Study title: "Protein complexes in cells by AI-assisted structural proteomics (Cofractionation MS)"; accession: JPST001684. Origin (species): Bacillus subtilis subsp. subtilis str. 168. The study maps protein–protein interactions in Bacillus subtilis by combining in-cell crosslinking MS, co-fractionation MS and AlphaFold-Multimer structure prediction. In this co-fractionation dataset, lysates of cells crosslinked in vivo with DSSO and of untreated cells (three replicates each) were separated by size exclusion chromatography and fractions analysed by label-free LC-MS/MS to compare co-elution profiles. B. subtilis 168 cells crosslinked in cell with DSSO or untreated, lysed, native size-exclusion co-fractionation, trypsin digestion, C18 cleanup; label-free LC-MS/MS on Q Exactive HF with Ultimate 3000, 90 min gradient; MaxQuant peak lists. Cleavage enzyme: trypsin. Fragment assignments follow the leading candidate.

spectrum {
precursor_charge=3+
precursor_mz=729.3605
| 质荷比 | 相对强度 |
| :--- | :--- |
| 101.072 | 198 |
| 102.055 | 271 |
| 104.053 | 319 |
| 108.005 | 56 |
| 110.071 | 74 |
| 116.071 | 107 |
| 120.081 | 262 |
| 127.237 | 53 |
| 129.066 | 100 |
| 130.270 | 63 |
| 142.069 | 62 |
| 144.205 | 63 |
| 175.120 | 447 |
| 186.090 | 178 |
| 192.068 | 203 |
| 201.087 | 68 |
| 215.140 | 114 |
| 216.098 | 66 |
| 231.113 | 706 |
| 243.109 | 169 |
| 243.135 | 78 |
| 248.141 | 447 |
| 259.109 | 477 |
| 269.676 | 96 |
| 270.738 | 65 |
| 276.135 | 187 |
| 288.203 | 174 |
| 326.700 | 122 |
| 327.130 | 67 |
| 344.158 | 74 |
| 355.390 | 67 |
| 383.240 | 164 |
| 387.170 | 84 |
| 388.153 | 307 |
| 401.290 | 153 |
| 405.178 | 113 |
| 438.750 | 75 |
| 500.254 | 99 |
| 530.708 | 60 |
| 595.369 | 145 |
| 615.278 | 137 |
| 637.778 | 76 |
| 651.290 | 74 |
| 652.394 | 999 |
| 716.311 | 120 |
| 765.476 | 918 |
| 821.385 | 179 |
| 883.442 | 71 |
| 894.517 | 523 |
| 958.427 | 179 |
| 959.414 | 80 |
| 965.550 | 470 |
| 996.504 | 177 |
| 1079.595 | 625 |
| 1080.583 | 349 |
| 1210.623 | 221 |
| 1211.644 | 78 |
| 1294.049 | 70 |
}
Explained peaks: y1 (175.120); y2 (288.203); y3 (401.290); y4++ (269.676); y5 (595.369); y6 (652.394); y6++ (326.700); y7 (765.476); y7++ (383.240); y8 (894.517); y9 (965.550); y10 (1079.595); y11 (1210.623); b2 (276.135); b3 (405.178); y8-H2O++ (438.750); b2-NH3 (259.109); b3-H2O (387.170); b3-NH3 (388.153); b4-H2O (500.254); b5-H2O (615.278); b6-H2O (716.311); b8-H2O (958.427); b8-NH3 (959.414); a1 (101.072); a2 (248.141); int AE (201.087); int EL-CO (215.140); int TN (216.098); int NQ (243.109); int EL (243.135); int TNQ (344.158); imm(E) (102.055); imm(M) (104.053); imm(H) (110.071); imm(F) (120.081)
Proposed peptides:
1. QFELDTNQMNAEIGGHILR [0.99]
Formula: C93H148N28O31S
Monoisotopic mass: 2185.0586 Da
Mass error: +0.5 ppm
Explained intensity: 76%
Backbone bonds with an ion: 13 of 18
Source protein: Probable tRNA sulfurtransferase (thiI, O34595)
Residues: 116-134
Taxon: Bacillus subtilis
Observed mass: 2185.060 Da
Stretches of unproven order: Q1-F2, L4-Q8